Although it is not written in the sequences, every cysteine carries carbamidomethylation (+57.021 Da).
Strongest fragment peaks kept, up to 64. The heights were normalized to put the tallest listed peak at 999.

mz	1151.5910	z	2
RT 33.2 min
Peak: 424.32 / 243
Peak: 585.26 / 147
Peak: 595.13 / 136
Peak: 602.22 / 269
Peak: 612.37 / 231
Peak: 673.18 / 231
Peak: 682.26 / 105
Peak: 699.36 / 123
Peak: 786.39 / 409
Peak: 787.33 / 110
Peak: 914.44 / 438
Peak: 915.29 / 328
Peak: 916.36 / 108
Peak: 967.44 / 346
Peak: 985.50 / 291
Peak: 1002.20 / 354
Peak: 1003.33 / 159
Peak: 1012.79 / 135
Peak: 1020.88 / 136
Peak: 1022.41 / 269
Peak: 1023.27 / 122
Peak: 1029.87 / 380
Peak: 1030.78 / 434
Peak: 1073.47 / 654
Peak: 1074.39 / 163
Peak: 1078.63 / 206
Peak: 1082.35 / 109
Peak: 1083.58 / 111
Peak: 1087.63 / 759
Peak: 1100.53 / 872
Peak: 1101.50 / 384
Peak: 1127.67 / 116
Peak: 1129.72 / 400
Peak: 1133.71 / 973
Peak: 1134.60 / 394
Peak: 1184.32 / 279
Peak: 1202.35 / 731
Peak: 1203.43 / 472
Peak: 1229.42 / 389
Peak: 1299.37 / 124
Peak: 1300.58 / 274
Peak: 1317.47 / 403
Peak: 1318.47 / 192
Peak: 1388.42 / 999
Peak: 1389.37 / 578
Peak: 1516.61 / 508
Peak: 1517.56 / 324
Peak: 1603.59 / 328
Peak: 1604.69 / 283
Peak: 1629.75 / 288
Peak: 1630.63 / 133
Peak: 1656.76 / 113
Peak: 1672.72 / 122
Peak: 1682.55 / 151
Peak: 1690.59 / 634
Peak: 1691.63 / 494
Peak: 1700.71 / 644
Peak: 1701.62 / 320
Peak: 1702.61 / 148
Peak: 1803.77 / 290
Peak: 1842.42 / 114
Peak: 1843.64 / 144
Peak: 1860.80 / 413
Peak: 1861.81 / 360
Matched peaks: 1388.42 [y13+]; 1100.53 [b10+]; 1087.63 [y20++]; 1202.35 [y11+]; 1073.47 [y10+]; 1700.71 [b16+]; 1690.59 [y16+]; 1389.37 [y13+ 13C]; 1516.61 [y14+]; 1691.63 [y16+ 13C]; 1203.43 [y11+ 13C]; 914.44 [b8+]; 1030.78 [y19++]; 1860.80 [b17+]; 786.39 [y7+ or b7+]; 1317.47 [y12+]; 1229.42 [b11+]; 1101.50 [b10+ 13C]; 1029.87 [b19++]; 1861.81 [b17+ 13C]; 1002.20 [y9+]; 967.44 [b9-H2O+ or y18++]; 1603.59 [y15+]; 1517.56 [y14+ 13C]; 1701.62 [b16+ 13C]; 985.50 [b9+]; 1803.77 [y17+]; 1629.75 [b15+]; 1604.69 [y15+ 13C]; 1300.58 [b12+]; 602.22 [y5+]; 612.37 [b5+]; 673.18 [y6+]; 1078.63 [b20++ or y20-H2O++]; 1318.47 [y12+ 13C]; 1074.39 [y10+ 13C]; 1003.33 [y9+ 13C]; 585.26 [y5-NH3+]; 1843.64 [b17-NH3+]; 595.13 [b5-NH3+]; 1630.63 [b15+ 13C]; 1299.37 [y12-H2O+]; 699.36 [b6+]; 1672.72 [y16-H2O+ or a16+]; 1083.58 [b10-NH3+]; 1082.35 [b10-H2O+]; 682.26 [b6-NH3+]
Proposed peptide: KLQELSSKADEASELACPTPK (confident)
Bonds covered: 15 of 20; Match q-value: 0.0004; Source protein: Fatty acid synthase (FASN, P49327); Position in protein: 2186-2206; Observed mass: 2301.167 Da; Residues whose order the peaks leave open: Q3-E4, S13-L15, P18-T19, P20-K21

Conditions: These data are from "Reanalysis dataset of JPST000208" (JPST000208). Sample species: Homo sapiens. Recorded for this sample: material: cultured cells; health: colorectal cancer; mixed cell lines: SW480 (non-metastatic) and SW620 (metastatic). Proteolysis was carried out with trypsin. These spectra were measured on LTQ Orbitrap Velos. Low-resolution MS/MS; allow 0.5 m/z on fragment masses.